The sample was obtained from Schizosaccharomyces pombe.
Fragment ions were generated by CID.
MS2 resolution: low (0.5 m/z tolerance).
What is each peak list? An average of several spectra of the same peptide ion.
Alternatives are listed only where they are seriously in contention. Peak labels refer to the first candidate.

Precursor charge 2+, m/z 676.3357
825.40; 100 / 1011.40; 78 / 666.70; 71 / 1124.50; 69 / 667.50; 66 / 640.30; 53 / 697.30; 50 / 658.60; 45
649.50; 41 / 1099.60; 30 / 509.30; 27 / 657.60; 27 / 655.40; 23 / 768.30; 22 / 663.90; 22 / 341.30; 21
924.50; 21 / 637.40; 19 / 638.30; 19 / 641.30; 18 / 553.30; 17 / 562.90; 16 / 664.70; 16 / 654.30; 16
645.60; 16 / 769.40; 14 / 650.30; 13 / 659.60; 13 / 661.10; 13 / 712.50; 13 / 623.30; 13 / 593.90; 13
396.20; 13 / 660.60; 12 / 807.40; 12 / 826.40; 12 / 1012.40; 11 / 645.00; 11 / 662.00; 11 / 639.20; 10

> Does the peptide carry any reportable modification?
No modification to report.

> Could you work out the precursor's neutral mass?
(m/z − 1.00728) × 2 = 1350.657 Da.

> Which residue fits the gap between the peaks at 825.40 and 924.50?
The match is valine (V): gap 99.10, residue mass 99.07.

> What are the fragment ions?
y4+ at 553.30; y5+ +S at 640.30; y6+ +G at 697.30; y7+ +A at 768.30; y8+ +G at 825.40; y9+ +V at 924.50; y10+ +S at 1011.40; y11+ +I at 1124.50; y11++ at 562.90; b3+ +NII at 341.30; b7+ at 655.40; b8+ +G at 712.50; b11+ +SYH at 1099.60; b12++ +S at 593.90; y5-NH3+ at 623.30; y8-H2O+ at 807.40; b5-H2O+ at 509.30; b7-H2O+ at 637.40; y5+ 13C at 641.30; y7+ 13C at 769.40; y8+ 13C at 826.40; y10+ 13C at 1012.40

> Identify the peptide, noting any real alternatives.
  NIISVGAGSYHSF (confidence 0.99)

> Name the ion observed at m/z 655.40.
m/z 655.40 is b7+: the first 7 residues (NIISVGA), charge 1+.

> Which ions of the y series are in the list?
y4, y5, y6, y7, y8, y9, y10 and y11.

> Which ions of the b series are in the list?
b3, b7, b8, b11 and b12.

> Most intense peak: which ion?
You are looking at y8+ at m/z 825.40, which corresponds to the last 8 residues (GAGSYHSF), charge 1+.